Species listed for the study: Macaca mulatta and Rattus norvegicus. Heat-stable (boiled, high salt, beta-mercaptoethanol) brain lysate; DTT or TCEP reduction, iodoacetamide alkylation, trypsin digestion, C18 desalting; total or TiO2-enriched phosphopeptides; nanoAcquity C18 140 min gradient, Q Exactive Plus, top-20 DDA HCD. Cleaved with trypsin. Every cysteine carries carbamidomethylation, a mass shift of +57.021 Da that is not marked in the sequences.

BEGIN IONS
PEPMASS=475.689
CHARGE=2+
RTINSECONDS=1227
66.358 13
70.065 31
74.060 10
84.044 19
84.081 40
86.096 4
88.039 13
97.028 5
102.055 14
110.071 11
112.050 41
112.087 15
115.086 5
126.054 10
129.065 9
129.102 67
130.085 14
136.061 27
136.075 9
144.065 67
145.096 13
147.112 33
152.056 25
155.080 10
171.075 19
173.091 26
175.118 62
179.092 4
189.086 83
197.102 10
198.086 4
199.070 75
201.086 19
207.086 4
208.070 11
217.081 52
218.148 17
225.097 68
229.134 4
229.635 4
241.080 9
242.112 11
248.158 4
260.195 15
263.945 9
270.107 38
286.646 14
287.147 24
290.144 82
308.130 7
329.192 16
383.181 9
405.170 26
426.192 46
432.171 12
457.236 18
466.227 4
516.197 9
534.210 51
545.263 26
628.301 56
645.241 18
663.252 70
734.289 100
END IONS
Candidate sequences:
1. DTAEEDDR, confident
PTMs: none | Formula: C35H55N11O20 | Calculated monoisotopic mass: 949.3625 Da | Backbone bonds with an ion: 6 of 7 | Source protein: Protein bassoon (Bsn, O88778) | Position in protein: 3424-3431 | Species: Rattus norvegicus
Annotated peaks: 74.060 (immonium T); 84.044 (immonium E-H2O); 88.039 (a1); 102.055 (immonium E); 112.087 (immonium R-NH3); 145.096 (internal TA-CO); 155.080 (internal TA-H2O); 173.091 (internal TA); 175.118 (y1); 189.086 (a2); 199.070 (b2-H2O); 201.086 (internal AE); 217.081 (b2); 270.107 (b3-H2O); 290.144 (y2); 405.170 (y3); 516.197 (y4-H2O); 534.210 (y4); 645.241 (y5-H2O); 663.252 (y5); 734.289 (y6)